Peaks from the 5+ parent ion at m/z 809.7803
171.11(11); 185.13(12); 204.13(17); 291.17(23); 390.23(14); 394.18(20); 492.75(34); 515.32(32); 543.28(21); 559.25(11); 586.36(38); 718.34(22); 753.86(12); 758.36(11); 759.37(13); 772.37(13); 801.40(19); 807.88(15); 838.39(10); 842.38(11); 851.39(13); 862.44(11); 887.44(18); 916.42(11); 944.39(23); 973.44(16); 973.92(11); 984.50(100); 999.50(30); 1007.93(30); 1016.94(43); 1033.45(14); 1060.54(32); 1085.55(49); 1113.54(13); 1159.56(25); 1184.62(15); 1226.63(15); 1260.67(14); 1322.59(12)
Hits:
* KHEEVSQFKEEGDASEDSPLSSASSQAVTPDEQPTLGK	90%
Modified residues: none
Calculated mass: 4043.8720 Da
Mass error: -1.7 ppm
Share of listed intensity explained: 49%
Bond coverage: 9 of 37
Protein match: Ermin (ERMN, Q8TAM6)
Species: Homo sapiens
Neutral mass: 4043.865 Da
Interpreted peaks:
ion	m/z
int AV	171.11
y2	204.13
y9 2+	492.75
y5	515.32
y10 2+	543.28
b14 2+	807.88
b15-H2O 2+	842.38
b15 2+	851.39
y8	887.44
y9	984.50
b18-H2O 2+	1007.93
b18 2+	1016.94
y10	1085.55
y11	1184.62
b25-H2O 2+	1322.59
Likely co-fragmented peptide: TPC[+57.0215]TVSC[+57.0215]NIPVVSGK, 2+, precursor 809.90. Ions: y3 291.17, y4 390.23, b5 559.25, y6 586.36, y10 1060.54, y12 1260.67

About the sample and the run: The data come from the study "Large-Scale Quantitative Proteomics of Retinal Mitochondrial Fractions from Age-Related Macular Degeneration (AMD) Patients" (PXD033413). The sample was taken from Homo sapiens. The protease here was trypsin. Which instrument? Orbitrap Fusion Lumos.